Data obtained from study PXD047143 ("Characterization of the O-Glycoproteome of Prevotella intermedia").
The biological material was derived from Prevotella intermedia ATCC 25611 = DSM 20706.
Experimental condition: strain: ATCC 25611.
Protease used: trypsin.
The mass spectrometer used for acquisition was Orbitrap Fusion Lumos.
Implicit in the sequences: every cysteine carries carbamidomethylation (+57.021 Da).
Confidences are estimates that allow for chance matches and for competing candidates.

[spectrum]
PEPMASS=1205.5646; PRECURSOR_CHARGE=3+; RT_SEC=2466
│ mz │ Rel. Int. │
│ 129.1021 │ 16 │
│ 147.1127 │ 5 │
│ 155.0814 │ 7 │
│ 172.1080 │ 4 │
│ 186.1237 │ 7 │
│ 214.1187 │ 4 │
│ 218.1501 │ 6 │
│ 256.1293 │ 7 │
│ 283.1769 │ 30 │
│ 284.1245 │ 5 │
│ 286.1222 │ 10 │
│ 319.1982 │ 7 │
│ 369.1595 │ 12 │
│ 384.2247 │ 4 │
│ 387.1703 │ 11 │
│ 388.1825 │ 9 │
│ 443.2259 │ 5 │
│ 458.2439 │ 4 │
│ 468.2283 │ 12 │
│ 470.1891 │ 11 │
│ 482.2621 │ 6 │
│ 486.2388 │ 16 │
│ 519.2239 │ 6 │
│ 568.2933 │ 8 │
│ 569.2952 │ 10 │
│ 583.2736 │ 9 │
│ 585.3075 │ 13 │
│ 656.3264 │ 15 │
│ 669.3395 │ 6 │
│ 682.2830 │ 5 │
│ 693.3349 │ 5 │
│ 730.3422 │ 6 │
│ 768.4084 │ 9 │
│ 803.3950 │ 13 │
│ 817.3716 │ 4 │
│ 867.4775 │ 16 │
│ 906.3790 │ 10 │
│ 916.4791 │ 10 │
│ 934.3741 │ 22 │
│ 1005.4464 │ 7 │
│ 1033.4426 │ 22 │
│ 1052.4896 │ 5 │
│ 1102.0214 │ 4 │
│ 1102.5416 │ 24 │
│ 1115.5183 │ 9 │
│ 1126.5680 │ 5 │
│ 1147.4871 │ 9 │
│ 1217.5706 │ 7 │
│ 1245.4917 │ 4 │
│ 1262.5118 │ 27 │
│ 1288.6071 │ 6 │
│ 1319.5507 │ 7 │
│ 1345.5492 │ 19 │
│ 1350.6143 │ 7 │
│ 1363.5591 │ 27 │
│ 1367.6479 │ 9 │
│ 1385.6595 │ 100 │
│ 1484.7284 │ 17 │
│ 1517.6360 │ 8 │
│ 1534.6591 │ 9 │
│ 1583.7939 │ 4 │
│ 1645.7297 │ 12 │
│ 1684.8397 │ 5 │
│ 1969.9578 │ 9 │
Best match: SSVNMYDHVNDTPGKPGMTVVPADGELFSSYTAK - 0.98
Elemental formula: C157H240N40O54S2
Calculated mass: 3613.6705 Da
Precursor error: +0.4 ppm
Explained intensity: 85%
Backbone bonds with an ion: 25 of 33
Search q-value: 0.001
Residues the ladder does not order: S1-N4, D7-H8, P13-G14, P16-M18, G25-E26
Fragment matches:
ion	m/z
y1-18	129.1021
y1	147.1127
int(PG)	155.0814
int(GK)	186.1237
int(VN)	214.1187
y2	218.1501
b3-18	256.1293
int(PGK)	283.1769
int(PAD)	284.1245
int(PGM)	286.1222
y3	319.1982
int(TPGK)	384.2247
int(PGMT)	387.1703
b4	388.1825
int(PADGE)	470.1891
y4	482.2621
int(PGMTV)	486.2388
b5	519.2239
int(PGKPGM)	568.2933
y5	569.2952
int(PADGEL)	583.2736
int(PGMTVV)	585.3075
y6	656.3264
b6	682.2830
y13^2+	693.3349
y7	803.3950
a8	906.3790
y8	916.4791
b8	934.3741
a9	1005.4464
b9	1033.4426
y10	1102.5416
b21^2+	1115.5183
y22^2+	1126.5680
b10	1147.4871
y11	1217.5706
b11-17	1245.4917
b11	1262.5118
y12	1288.6071
b12-18	1345.5492
b12	1363.5591
y13-18	1367.6479
y13	1385.6595
y14	1484.7284
b14	1517.6360
y15	1583.7939
b15	1645.7297
y16	1684.8397
y19	1969.9578